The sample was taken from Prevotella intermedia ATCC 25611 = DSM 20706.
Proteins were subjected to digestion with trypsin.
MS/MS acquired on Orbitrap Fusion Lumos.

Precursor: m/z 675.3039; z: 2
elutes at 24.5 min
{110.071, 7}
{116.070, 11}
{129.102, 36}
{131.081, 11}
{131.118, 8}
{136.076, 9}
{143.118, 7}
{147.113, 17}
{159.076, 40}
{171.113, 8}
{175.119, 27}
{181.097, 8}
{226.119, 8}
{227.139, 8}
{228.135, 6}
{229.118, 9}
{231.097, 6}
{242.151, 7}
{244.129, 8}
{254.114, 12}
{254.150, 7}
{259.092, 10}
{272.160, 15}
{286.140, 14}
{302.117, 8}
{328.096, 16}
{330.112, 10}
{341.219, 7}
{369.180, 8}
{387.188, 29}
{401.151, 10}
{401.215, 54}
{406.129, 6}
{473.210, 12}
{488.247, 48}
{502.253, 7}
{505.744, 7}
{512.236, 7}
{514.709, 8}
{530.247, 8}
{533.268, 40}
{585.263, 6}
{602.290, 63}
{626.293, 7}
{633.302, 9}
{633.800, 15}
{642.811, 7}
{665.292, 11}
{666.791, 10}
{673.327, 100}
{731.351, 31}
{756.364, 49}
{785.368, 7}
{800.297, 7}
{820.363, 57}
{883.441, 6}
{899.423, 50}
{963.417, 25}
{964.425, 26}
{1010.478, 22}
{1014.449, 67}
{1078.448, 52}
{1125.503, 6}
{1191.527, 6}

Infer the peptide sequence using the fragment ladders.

The uncharged mass of the precursor at m/z 675.3039 (2+) is 1348.593 Da.

y series from the C-terminal end, starting value H2O + H+ (19.018):
y1 175.119: +156.101 = R
y3 401.215: +226.096 = perhaps E + P (order unknown)
y4 488.247: +87.032 = S
y5 602.290: +114.043 = N
y6 673.327: +71.037 = A
y7 820.363: +147.036 = M(+15.99)
y8 963.417: +143.054 = E(+14.02)
y9 1078.448: +115.031 = D
y10 1191.527: +113.079 = L/I
End of the y ladder to MH+: 158.07 = perhaps A + S, or G + T (order unknown)

Reading from the N-terminal end, the b series starts at a proton (1.007):
b2 159.076: +158.069 = perhaps A + S, or G + T (order unknown)
b3 272.160: +113.084 = L/I
b4 387.188: +115.028 = D
b5 530.247: +143.059 = E(+14.02)

The steps fix <gap 158.069>LDE[Methyl]M[Oxidation]ANS<gap 226.096>R, where a mass stands for residues that they leave open. Each L may be isoleucine.

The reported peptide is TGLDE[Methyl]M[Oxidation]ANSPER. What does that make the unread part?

The gap of 158.069 is TG, calculated 158.069.
The gap of 226.096 is PE, calculated 226.095.
The peptide's calculated mass is 1348.593 Da.

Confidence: 90%
Annotation:
y_6	673.327
y_9-CH4SO	1014.449
y_5	602.290
y_7	820.363
y_3	401.215
y_9	1078.448
y_8-CH4SO	899.423
y_7-CH4SO	756.364
y_4	488.247
b_2	159.076
b_4	387.188
y_1	175.119
y_8 isotope	964.425
y_8	963.417
b_3	272.160
int GLD	286.140
y_8-H2O++	473.210
a_2	131.081
int DE[Methyl]	259.092
precursor-NH3++	666.791
int LD	229.118
b_5	530.247
b_4-H2O	369.180
int GL	171.113
int GL-CO	143.118
a_5	502.253
b_3-H2O	254.150
b_5-H2O	512.236
y_5-NH3	585.263
int DE[Methyl]M[Oxidation]	406.129
int DE[Methyl]-CO	231.097
y_10	1191.527